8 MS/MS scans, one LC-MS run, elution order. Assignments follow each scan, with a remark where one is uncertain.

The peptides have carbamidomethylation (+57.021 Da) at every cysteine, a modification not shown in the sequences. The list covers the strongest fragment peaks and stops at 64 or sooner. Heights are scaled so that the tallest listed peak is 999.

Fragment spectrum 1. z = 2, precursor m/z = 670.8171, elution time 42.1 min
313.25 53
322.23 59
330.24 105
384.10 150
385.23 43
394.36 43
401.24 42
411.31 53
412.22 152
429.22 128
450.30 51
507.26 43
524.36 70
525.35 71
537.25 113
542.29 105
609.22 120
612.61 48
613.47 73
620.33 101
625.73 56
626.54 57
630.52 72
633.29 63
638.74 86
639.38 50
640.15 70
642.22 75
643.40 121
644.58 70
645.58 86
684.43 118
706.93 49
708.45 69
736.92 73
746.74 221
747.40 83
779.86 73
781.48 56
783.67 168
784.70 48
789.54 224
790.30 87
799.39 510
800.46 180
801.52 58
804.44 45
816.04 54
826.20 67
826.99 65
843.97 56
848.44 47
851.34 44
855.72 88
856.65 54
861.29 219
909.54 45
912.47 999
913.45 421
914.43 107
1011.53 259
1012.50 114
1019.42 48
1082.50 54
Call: SGNAVLDM(+15.99)SQFR
Posterior probability: 99%
Peaks accounted for:
313.25 → b(4)-NH3+
322.23 → y(2)+
330.24 → b(4)+
401.24 → a(5)+
411.31 → b(5)-H2O+
412.22 → b(5)-NH3+
429.22 → b(5)+
450.30 → y(3)+
524.36 → b(6)-H2O+
525.35 → b(6)-NH3+
537.25 → y(4)+
542.29 → b(6)+
639.38 → b(7)-H2O+
684.43 → y(5)+
799.39 → y(6)+
800.46 → y(6)+ M+1
804.44 → b(8)+
912.47 → y(7)+
913.45 → y(7)+ M+1
1011.53 → y(8)+
1012.50 → y(8)+ M+1
1019.42 → b(10)+
1082.50 → y(9)+

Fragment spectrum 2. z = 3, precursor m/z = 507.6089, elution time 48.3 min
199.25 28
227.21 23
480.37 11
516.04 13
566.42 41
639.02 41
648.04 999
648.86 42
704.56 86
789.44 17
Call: IIYTAAVESFHAAK
Posterior probability: 90%
Peaks accounted for:
199.25 → a(2)+
227.21 → b(2)+
566.42 → y(11)++
639.02 → y(12)-H2O++
648.04 → y(12)++
704.56 → y(13)++
789.44 → y(7)+

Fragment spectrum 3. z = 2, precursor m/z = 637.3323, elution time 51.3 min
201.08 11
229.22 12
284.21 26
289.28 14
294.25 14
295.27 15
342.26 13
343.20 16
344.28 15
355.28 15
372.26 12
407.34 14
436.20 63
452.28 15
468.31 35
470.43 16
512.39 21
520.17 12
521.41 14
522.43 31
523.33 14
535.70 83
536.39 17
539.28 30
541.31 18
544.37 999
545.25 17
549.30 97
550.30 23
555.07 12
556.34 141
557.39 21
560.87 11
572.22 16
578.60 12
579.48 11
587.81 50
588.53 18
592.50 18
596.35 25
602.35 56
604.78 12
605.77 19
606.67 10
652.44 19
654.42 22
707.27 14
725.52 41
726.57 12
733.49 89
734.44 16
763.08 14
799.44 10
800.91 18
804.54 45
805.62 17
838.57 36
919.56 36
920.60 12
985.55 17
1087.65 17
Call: VSPADALALM(+15.99)NR
Posterior probability: 99%
Peaks accounted for:
284.21 → b(3)+
436.20 → y(3)+
535.70 → y(10)-H2O++ or y(10)-NH3++
544.37 → y(10)++
549.30 → y(4)+
550.30 → y(4)+ M+1
587.81 → y(11)++
602.35 → y(5)-H2O+
654.42 → b(7)+
725.52 → b(8)+
726.57 → b(8)+ M+1
733.49 → y(6)+
734.44 → y(6)+ M+1
804.54 → y(7)+
805.62 → y(7)+ M+1
838.57 → b(9)+
919.56 → y(8)+
920.60 → y(8)+ M+1

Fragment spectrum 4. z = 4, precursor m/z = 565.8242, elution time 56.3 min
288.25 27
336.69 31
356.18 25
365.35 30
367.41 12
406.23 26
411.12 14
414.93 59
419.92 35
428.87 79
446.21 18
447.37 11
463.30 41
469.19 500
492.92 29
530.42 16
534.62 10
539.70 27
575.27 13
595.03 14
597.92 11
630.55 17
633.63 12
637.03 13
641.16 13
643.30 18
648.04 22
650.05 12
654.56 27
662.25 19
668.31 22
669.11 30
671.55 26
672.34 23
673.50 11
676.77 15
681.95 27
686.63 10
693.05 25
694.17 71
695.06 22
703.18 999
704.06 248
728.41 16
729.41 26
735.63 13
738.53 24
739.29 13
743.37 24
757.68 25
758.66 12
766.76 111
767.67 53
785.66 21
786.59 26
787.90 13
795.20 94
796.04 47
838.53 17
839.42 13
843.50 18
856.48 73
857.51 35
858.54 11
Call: GQKVLDSGAPIRIPVGPETLGR
Posterior probability: 99%
Peaks accounted for:
469.19 → y(13)+++
703.18 → y(13)++
738.53 → y(14)++
766.76 → b(15)++ or y(15)++
795.20 → b(16)++
856.48 → b(9)+
857.51 → b(9)+ M+1

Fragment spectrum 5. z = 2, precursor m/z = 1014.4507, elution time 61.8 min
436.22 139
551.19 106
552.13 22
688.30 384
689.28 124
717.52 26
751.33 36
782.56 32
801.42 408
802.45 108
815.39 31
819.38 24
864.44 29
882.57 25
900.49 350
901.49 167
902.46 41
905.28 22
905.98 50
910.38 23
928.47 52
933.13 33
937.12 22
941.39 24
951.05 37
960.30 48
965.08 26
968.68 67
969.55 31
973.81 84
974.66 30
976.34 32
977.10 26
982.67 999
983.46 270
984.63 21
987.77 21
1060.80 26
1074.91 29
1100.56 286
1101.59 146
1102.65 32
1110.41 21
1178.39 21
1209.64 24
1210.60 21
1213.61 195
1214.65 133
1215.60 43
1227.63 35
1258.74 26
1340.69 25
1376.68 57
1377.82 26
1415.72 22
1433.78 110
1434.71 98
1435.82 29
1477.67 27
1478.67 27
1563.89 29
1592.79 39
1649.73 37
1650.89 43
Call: M(+15.99)ACSEGYLSIVIHDTCR
Posterior probability: 99%
Peaks accounted for:
436.22 → y(3)+
551.19 → y(4)+
552.13 → y(4)+ M+1
688.30 → y(5)+
689.28 → y(5)+ M+1
717.52 → y(12)++
801.42 → y(6)+
802.45 → y(6)+ M+1
815.39 → b(7)+
900.49 → y(7)+
901.49 → y(7)+ M+1
910.38 → b(8)-H2O+
928.47 → b(8)+
1100.56 → y(9)+
1101.59 → y(9)+ M+1
1110.41 → b(10)-H2O+
1209.64 → b(11)-H2O+
1210.60 → b(11)-H2O+ M+1
1213.61 → y(10)+
1214.65 → y(10)+ M+1
1227.63 → b(11)+
1340.69 → b(12)+
1376.68 → y(11)+
1377.82 → y(11)+ M+1
1415.72 → y(12)-H2O+
1433.78 → y(12)+
1434.71 → y(12)+ M+1
1477.67 → b(13)+
1478.67 → b(13)+ M+1
1592.79 → b(14)+
1649.73 → y(14)+
1650.89 → y(14)+ M+1

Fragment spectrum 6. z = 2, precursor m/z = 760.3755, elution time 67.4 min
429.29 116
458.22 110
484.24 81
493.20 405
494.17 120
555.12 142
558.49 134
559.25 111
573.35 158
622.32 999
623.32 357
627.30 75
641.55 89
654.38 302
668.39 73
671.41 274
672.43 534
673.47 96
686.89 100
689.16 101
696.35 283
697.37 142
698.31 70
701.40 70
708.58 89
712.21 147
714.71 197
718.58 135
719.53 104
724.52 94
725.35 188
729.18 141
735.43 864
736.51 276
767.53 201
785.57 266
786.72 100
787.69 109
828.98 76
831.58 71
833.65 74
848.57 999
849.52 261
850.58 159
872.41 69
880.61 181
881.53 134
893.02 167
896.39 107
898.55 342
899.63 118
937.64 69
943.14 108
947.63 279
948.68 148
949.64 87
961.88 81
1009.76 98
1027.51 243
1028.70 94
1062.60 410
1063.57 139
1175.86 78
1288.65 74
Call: AGDTLDVLLENM(+15.99)GR
Posterior probability: 99%
Peaks accounted for:
458.22 → b(5)+
493.20 → y(4)+
494.17 → y(4)+ M+1
573.35 → b(6)+
622.32 → y(5)+
623.32 → y(5)+ M+1
654.38 → b(7)-H2O+
672.43 → b(7)+
673.47 → b(7)+ M+1
735.43 → y(6)+
736.51 → y(6)+ M+1
767.53 → b(8)-H2O+
785.57 → b(8)+
786.72 → b(8)+ M+1
831.58 → y(7)-NH3+
848.57 → y(7)+
849.52 → y(7)+ M+1
880.61 → b(9)-H2O+
898.55 → b(9)+
899.63 → b(9)+ M+1
947.63 → y(8)+
948.68 → y(8)+ M+1
1027.51 → b(10)+
1028.70 → b(10)+ M+1
1062.60 → y(9)+
1063.57 → y(9)+ M+1
1175.86 → y(10)+
1288.65 → b(12)+

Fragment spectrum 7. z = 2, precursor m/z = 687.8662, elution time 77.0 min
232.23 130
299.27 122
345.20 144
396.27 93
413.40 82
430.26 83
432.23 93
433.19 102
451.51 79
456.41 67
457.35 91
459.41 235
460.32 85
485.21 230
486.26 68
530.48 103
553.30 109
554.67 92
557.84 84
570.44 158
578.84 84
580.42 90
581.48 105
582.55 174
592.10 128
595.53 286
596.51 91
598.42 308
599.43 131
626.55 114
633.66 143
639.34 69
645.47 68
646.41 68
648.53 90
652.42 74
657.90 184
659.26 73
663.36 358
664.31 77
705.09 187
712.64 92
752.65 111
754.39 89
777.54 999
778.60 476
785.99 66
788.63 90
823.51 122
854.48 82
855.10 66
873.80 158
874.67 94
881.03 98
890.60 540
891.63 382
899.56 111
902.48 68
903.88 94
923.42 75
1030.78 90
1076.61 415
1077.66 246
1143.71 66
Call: GQIWINGFNLGR
Posterior probability: 50%
Lower-ranked matches: GQLWINGFNLGR, 50%
Peaks accounted for under the best match:
232.23 → y(2)+
299.27 → b(3)+
345.20 → y(3)+
457.35 → a(4)+
459.41 → y(4)+
460.32 → y(4)+ M+1
485.21 → b(4)+
486.26 → b(4)+ M+1
570.44 → a(5)+
580.42 → b(5)-H2O+
581.48 → b(5)-NH3+
595.53 → y(10)++
598.42 → b(5)+
599.43 → b(5)+ M+1
645.47 → y(6)-H2O+
646.41 → y(6)-NH3+
663.36 → y(6)+
664.31 → y(6)+ M+1
777.54 → y(7)+
778.60 → y(7)+ M+1
890.60 → y(8)+
891.63 → y(8)+ M+1
899.56 → b(8)-NH3+
1076.61 → y(9)+
1077.66 → y(9)+ M+1
1143.71 → b(10)+

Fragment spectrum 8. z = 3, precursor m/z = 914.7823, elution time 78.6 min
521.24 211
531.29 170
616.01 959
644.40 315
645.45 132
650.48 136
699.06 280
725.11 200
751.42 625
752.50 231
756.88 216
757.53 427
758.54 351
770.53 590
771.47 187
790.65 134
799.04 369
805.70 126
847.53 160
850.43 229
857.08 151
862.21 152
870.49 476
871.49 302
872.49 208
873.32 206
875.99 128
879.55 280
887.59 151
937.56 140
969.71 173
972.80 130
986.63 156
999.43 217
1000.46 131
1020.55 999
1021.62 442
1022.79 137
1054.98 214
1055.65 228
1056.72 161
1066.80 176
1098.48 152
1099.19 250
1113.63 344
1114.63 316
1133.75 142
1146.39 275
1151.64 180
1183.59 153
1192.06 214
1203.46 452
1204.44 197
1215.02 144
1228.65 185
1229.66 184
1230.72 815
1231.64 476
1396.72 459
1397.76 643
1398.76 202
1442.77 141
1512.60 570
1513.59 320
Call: (+42.01)-GGTAPTEGGAGPAPHPPPLLGACWIYR
Posterior probability: 50%
Peaks accounted for:
616.01 → y(16)+++
770.53 → b(9)+
771.47 → b(9)+ M+1
790.65 → y(13)++
805.70 → y(23)+++
850.43 → y(6)-H2O+
1020.55 → y(8)-H2O+
1021.62 → y(8)-H2O+ M+1
1151.64 → y(9)+
1203.46 → b(25)++
1230.72 → y(10)-H2O+
1231.64 → y(10)-H2O+ M+1
1397.76 → b(16)+
1398.76 → b(16)+ M+1
1442.77 → y(12)+

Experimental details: Sampled organism(s): Gallus gallus. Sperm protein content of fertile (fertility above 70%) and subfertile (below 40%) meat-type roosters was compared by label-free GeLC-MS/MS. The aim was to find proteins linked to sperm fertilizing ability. Conditions of this sample: material: spermatozoa. Proteolysis: trypsin. Note that the instrument was LTQ Orbitrap Velos. Expect fragment mass errors of up to 0.5 m/z.